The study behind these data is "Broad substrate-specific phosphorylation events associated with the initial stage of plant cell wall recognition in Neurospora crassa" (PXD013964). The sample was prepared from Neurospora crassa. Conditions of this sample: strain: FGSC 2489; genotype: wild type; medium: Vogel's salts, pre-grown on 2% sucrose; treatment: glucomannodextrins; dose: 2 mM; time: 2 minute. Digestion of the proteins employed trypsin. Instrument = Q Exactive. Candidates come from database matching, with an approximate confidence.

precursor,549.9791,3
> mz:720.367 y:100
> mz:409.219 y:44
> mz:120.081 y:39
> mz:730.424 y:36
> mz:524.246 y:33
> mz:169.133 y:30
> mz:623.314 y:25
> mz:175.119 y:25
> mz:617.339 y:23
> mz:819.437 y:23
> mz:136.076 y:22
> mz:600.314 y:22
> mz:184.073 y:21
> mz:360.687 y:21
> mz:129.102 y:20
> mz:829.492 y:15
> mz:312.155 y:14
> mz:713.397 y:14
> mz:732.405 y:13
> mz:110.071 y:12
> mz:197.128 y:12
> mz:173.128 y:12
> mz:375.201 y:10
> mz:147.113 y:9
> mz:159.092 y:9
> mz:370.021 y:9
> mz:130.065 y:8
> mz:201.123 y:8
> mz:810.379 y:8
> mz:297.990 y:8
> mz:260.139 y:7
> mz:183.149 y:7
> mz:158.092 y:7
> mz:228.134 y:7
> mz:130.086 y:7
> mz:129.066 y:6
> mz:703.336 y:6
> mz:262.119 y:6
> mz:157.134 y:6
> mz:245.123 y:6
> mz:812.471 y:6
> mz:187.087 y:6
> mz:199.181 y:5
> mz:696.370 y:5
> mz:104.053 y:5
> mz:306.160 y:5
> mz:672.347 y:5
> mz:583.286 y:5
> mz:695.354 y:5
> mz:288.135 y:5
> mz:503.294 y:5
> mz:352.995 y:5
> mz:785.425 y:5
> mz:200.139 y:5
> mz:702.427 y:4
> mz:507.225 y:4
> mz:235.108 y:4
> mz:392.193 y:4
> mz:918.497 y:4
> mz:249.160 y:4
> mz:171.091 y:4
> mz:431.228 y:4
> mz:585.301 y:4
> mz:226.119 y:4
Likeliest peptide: KNLFNLVVPVDFSR
Confidence: secure, 99%
Modified residues: none
Calculated mass: 1646.9144 Da
Source protein: UDP-glucose:glycoprotein glucosyltransferase (NCU02349, Q7S407)
Position in protein: 464-477
Measured neutral mass: 1646.915 Da
Peak annotations:
175.119: y1
409.219: y3
524.246: y4
623.314: y5
720.367: y6
360.687: y6^2+
819.437: y7
918.497: y8
503.294: b4
617.339: b5
730.424: b6
829.492: b7
158.092: y1-NH3
245.123: y2-NH3
392.193: y3-NH3
703.336: y6-NH3
226.119: b2-NH3
600.314: b5-NH3
713.397: b6-NH3
812.471: b7-NH3
702.427: a6
169.133: int VP-CO
197.128: int VP
200.139: int NL-CO
228.134: int NL
235.108: int FS
262.119: int FN
312.155: int PVD
375.201: int NLF
120.081: imm F